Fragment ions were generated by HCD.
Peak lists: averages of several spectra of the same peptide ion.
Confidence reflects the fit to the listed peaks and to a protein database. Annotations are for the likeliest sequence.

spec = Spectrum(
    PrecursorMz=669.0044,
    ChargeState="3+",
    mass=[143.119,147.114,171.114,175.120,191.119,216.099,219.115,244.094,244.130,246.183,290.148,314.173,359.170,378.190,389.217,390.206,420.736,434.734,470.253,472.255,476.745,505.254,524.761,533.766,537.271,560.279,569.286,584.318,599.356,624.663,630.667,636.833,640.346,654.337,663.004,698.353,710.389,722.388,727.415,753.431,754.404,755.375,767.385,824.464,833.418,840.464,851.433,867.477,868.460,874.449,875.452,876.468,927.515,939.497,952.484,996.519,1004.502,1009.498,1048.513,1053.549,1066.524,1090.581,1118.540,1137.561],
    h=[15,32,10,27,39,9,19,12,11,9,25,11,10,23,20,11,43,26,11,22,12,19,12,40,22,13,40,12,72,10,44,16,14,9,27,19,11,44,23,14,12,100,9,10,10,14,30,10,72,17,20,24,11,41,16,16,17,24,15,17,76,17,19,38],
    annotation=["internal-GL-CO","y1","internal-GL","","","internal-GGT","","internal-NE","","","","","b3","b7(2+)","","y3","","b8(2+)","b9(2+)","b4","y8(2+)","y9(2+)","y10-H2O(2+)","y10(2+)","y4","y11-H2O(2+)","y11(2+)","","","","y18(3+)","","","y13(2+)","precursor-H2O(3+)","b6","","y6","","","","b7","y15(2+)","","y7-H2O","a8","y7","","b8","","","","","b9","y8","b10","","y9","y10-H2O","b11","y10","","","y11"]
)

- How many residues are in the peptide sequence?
  The peptide has 19 residues.

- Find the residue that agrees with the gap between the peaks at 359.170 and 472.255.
  Gap of 113.085 observed, consistent with residue mass 113.084 for leucine or isoleucine (L/I).

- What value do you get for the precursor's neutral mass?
  The m/z less the proton mass (1.00728), all multiplied by 3, is 2003.991 Da.

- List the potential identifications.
  1) N[+0.9840]SRIPEGLAGGTEGKFNEK (confidence 0.99)